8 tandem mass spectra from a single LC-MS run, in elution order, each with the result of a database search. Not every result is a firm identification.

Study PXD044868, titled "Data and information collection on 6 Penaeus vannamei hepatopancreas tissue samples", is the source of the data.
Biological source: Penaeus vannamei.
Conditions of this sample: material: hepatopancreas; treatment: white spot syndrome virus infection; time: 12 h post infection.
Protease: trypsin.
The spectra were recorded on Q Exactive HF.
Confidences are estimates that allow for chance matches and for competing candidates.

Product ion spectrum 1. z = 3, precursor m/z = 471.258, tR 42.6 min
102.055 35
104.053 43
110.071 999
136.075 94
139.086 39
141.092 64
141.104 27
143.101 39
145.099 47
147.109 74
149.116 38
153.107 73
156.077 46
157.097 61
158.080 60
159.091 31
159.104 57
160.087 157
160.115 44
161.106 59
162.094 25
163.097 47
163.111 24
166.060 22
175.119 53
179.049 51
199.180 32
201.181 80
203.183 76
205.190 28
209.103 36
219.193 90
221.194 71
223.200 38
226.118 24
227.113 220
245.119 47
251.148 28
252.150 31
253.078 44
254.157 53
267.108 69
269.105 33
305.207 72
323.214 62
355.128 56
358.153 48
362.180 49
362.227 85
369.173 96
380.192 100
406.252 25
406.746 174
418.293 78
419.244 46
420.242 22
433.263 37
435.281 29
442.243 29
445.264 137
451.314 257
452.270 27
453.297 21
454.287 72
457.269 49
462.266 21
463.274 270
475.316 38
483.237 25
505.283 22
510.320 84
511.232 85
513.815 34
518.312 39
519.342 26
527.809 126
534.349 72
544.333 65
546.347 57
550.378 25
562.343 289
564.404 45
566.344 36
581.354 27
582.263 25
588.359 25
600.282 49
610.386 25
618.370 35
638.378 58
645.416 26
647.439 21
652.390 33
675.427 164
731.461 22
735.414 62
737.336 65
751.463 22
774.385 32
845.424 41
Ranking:
#1 (+304.21)-GTVIHELMHA	95%
Theoretical neutral mass: 1410.7596 Da
Share of listed intensity explained: 49%
Backbone bonds with an ion: 7 of 9
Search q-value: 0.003
Labelled peaks: 227.113 [y2] | 358.153 [y3] | 600.282 [y5] | 737.336 [y6] | 369.173 [y6++] | 362.227 [b1] | 463.274 [b2] | 562.343 [b3] | 675.427 [b4] | 406.746 [b5++] | 527.809 [b7++] | 209.103 [y2-H2O] | 582.263 [y5-H2O] | 445.264 [b2-H2O] | 544.333 [b3-H2O] | 462.266 [b6-H2O++] | 435.281 [a2] | 534.349 [a3] | 647.439 [a4] | 251.148 [int. IH] | 267.108 [int. HE] | 269.105 [int. MH] | 362.180 [int. IHE-H2O] | 380.192 [int. IHE] | 511.232 [int. HELM] | 102.055 [imm(E)] | 104.053 [imm(M)] | 110.071 [imm(H)]

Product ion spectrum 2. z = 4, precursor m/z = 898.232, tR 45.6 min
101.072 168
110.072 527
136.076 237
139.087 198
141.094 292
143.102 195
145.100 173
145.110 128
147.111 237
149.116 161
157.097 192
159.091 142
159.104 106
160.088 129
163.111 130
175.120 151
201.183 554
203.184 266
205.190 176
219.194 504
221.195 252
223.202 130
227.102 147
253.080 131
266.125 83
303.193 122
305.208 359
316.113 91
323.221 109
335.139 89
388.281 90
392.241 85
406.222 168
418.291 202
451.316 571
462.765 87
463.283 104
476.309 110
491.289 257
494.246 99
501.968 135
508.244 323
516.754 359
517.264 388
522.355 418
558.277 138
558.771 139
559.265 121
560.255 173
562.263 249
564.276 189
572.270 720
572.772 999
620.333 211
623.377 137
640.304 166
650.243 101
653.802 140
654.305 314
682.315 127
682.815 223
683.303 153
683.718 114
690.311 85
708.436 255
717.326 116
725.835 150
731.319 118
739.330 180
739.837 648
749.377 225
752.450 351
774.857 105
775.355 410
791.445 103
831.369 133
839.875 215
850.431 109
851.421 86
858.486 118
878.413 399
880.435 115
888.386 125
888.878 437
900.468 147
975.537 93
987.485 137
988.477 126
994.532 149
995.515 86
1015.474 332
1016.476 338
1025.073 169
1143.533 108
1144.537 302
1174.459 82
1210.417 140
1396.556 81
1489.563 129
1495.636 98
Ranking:
#1 (+304.21)-SGPHGALFK(+304.21)PDSFVFGQSGAGNN(+0.98)WAK(+304.21)	35%
#2 (+304.21)-SGPHGALFK(+304.21)PDSFVFGQSGAGN(+0.98)NWAK(+304.21)	35%
#3 (+304.21)-SGPHGALFK(+304.21)PDSFVFGQSGAGNNWAK(+304.21) selected as M+1	20%
A deamidated peptide is hard to tell from a heavier isotope of the unmodified one.
Labelled peaks (best match): 451.316 [y1] | 522.355 [y2] | 708.436 [y3] | 994.532 [y6] | 392.241 [b1] | 406.222 [b6++] | 462.765 [b7++] | 752.450 [b9++] | 501.968 [b9+++] | 858.486 [b11++] | 975.537 [b13++] | 1025.073 [b14++] | 683.718 [b14+++] | 101.072 [imm(Q)] | 110.072 [imm(H)] | 159.091 [imm(W)]

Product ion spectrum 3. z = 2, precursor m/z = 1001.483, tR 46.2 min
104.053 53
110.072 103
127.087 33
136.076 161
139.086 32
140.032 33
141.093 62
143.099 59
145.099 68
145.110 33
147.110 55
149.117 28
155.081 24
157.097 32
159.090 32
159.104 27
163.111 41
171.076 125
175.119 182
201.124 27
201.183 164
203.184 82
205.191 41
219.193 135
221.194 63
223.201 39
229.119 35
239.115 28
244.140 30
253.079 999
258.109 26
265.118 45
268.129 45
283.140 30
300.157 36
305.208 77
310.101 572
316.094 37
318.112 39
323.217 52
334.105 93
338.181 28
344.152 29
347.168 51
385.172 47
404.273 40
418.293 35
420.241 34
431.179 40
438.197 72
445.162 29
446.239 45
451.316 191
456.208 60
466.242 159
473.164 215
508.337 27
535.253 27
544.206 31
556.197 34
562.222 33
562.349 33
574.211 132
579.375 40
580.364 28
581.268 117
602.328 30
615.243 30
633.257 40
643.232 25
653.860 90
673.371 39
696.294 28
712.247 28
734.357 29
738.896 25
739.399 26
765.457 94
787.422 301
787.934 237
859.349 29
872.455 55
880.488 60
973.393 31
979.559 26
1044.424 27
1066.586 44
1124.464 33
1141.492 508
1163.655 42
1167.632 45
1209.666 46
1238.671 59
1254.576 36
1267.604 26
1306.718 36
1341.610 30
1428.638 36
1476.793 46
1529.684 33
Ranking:
#1 MSDLDAMATSVDWQK(+304.21)	90%
Theoretical neutral mass: 2000.9490 Da
Share of listed intensity explained: 12%
Backbone bonds with an ion: 11 of 14
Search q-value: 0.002
Labelled peaks: 451.316 [y1] | 579.375 [y2] | 765.457 [y3] | 880.488 [y4] | 979.559 [y5] | 1066.586 [y6] | 1167.632 [y7] | 1238.671 [y8] | 334.105 [b3] | 562.222 [b5] | 633.257 [b6] | 562.349 [y2-NH3] | 316.094 [b3-H2O] | 544.206 [b5-H2O] | 615.243 [b6-H2O] | 104.053 [imm(M)] | 159.090 [imm(W)]

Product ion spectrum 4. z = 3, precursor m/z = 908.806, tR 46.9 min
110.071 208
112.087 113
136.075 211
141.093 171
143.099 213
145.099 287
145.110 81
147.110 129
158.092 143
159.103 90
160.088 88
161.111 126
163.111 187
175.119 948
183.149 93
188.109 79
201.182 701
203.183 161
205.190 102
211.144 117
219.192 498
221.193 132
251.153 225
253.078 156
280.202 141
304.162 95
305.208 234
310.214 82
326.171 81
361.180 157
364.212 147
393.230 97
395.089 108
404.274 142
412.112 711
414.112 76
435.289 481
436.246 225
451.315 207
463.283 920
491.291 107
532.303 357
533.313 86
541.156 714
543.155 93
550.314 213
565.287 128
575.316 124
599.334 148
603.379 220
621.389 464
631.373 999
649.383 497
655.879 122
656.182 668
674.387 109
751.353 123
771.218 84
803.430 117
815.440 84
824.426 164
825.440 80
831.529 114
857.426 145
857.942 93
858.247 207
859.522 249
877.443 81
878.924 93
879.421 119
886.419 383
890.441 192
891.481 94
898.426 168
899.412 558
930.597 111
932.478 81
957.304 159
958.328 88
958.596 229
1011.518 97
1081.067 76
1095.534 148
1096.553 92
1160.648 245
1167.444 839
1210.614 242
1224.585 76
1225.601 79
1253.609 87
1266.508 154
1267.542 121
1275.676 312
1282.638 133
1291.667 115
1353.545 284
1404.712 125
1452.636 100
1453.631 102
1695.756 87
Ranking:
#1 (+304.21)-MEGEFIGK(+304.21)EYEQ(+0.98)VTIGER	90%
Theoretical neutral mass: 2723.3938 Da
Share of listed intensity explained: 15%
Backbone bonds with an ion: 14 of 17
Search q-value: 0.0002
Labelled peaks: 175.119 [y1] | 304.162 [y2] | 361.180 [y3] | 575.316 [y5] | 674.387 [y6] | 803.430 [y7] | 932.478 [y8] | 1095.534 [y9] | 1224.585 [y10] | 436.246 [b1] | 565.287 [b2] | 751.353 [b4] | 898.426 [b5] | 1011.518 [b6] | 815.440 [b9++] | 158.092 [y1-NH3] | 112.087 [imm(R-NH3)] | 136.075 [imm(Y)]

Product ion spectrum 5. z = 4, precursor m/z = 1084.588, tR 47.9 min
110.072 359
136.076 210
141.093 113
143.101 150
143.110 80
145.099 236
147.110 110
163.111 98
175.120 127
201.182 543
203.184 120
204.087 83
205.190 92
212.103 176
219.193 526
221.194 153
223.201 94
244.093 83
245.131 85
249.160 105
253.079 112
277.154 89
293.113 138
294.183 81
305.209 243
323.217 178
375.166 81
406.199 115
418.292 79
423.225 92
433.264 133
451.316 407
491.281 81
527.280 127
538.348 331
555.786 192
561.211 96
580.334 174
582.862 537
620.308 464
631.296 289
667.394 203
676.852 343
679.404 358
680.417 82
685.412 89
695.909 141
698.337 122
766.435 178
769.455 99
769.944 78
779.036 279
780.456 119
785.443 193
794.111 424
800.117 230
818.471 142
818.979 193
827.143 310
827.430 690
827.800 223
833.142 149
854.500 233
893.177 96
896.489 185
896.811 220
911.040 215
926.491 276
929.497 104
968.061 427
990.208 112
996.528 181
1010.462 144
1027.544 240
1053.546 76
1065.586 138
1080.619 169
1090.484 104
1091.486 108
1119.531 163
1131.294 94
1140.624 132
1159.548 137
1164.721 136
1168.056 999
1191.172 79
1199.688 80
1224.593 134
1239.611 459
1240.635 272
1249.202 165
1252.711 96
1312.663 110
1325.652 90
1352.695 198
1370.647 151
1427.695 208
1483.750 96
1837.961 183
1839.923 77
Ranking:
#1 (+304.21)-GEQLK(+304.21)PEFVAINPQHTVPTLVDGDLTVC(+57.02)ESK(+304.21) selected as M+1	99%
Theoretical neutral mass: 4333.3396 Da
Share of listed intensity explained: 33%
Backbone bonds with an ion: 21 of 30
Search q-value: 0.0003
Labelled peaks: 451.316 [y1] | 538.348 [y2] | 667.394 [y3] | 827.430 [y4] | 926.491 [y5] | 1027.544 [y6] | 1140.624 [y7] | 1312.663 [y9] | 1427.695 [y10] | 1837.961 [y14] | 491.281 [b2] | 1164.721 [b5] | 582.862 [b5++] | 695.909 [b7++] | 769.455 [b8++] | 818.979 [b9++] | 854.500 [b10++] | 911.040 [b11++] | 968.061 [b12++] | 1080.619 [b14++] | 766.435 [b15+++] | 1199.688 [b16++] | 800.117 [b16+++] | 1249.202 [b17++] | 833.142 [b17+++] | 1065.586 [b24+++] | 1191.172 [b16-NH3++] | 110.072 [imm(H)]

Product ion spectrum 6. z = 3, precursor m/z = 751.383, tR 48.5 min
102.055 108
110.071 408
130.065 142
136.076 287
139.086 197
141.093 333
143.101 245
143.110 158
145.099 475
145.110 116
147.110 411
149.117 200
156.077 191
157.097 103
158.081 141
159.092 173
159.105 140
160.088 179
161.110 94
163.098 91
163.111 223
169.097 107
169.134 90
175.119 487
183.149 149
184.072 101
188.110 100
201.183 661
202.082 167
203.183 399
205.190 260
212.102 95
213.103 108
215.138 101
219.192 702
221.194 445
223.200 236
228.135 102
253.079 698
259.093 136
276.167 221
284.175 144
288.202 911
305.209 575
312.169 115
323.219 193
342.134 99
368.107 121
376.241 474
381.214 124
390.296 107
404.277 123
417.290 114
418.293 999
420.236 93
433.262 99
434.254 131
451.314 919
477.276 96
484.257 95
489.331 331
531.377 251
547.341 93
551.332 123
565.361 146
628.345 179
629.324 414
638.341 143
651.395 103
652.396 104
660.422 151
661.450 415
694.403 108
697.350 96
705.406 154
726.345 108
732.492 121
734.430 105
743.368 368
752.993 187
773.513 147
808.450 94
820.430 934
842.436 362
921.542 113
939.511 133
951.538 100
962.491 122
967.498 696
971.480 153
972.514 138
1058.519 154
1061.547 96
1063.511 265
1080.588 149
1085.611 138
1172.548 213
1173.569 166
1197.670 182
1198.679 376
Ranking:
#1 (+304.21)-AITDDFINSEVNPEN(+0.98)IR	95%
Theoretical neutral mass: 2251.1275 Da
Share of listed intensity explained: 24%
Backbone bonds with an ion: 12 of 16
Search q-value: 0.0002
Labelled peaks: 175.119 [y1] | 288.202 [y2] | 629.324 [y5] | 743.368 [y6] | 842.436 [y7] | 971.480 [y8] | 1058.519 [y9] | 1172.548 [y10] | 489.331 [b2] | 705.406 [b4] | 820.430 [b5] | 967.498 [b6] | 1080.588 [b7] | 726.345 [y6-NH3] | 939.511 [a6] | 102.055 [imm(E)]

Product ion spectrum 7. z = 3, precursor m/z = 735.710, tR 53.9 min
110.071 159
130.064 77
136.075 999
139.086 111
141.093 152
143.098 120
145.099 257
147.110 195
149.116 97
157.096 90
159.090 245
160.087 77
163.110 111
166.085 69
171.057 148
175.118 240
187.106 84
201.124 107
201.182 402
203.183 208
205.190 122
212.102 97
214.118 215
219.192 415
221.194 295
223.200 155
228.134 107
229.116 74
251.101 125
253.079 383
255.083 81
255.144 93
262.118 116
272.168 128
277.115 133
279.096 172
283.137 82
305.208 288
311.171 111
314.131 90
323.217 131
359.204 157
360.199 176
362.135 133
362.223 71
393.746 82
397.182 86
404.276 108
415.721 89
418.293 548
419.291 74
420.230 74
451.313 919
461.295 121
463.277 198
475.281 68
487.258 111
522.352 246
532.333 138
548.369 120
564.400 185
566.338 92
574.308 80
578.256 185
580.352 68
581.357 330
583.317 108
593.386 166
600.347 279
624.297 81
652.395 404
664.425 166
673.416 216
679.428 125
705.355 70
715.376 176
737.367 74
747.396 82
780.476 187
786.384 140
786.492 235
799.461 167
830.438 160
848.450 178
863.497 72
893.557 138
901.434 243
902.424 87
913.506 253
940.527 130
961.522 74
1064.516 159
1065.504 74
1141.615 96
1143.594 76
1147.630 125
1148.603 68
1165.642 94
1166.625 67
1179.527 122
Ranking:
#1 (+304.21)-LYAFNLDYDADLQSPR	75%
Labelled peaks: 175.118 [y1] | 272.168 [y2] | 359.204 [y3] | 487.258 [y4] | 600.347 [y5] | 715.376 [y6] | 901.434 [y8] | 1064.516 [y9] | 1179.527 [y10] | 418.293 [b1] | 581.357 [b2] | 652.395 [b3] | 799.461 [b4] | 913.506 [b5] | 1141.615 [b7] | 255.144 [y2-NH3] | 583.317 [y5-NH3] | 136.075 [imm(Y)]

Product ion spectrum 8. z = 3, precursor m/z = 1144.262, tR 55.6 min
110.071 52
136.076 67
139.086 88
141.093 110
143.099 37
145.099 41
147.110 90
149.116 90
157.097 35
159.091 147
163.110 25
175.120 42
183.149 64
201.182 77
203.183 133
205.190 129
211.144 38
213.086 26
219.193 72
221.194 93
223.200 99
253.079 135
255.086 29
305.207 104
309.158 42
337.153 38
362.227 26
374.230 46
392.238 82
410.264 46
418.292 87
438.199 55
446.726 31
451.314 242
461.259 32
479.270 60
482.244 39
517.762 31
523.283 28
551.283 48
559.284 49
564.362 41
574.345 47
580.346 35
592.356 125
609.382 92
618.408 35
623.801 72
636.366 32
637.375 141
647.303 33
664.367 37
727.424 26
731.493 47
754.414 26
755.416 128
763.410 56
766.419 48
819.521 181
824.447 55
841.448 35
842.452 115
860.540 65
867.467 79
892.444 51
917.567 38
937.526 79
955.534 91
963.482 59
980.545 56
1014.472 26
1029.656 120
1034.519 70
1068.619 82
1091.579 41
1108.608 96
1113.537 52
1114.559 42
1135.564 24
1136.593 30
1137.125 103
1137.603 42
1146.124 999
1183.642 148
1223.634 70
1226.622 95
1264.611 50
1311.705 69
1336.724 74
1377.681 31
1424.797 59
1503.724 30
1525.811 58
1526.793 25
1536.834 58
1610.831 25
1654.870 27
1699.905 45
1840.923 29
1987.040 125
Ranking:
#1 (+304.21)-GC(+57.02)LQEAATELGSWIN(+0.98)DSTYPLPLGTK(+304.21)	45%
#2 (+304.21)-GC(+57.02)LQEAATELGSWINDSTYPLPLGTK(+304.21) selected as M+1	45%
A deamidated peptide is hard to tell from a heavier isotope of the unmodified one.
Labelled peaks (best match): 451.314 [y1] | 609.382 [y3] | 819.521 [y5] | 410.264 [y5++] | 1029.656 [y7] | 1610.831 [y12] | 362.227 [b1] | 763.410 [b4] | 892.444 [b5] | 963.482 [b6] | 1034.519 [b7] | 1135.564 [b8] | 1264.611 [b9] | 1377.681 [b10] | 592.356 [y3-NH3] | 1503.724 [b12-H2O] | 136.076 [imm(Y)] | 159.091 [imm(W)]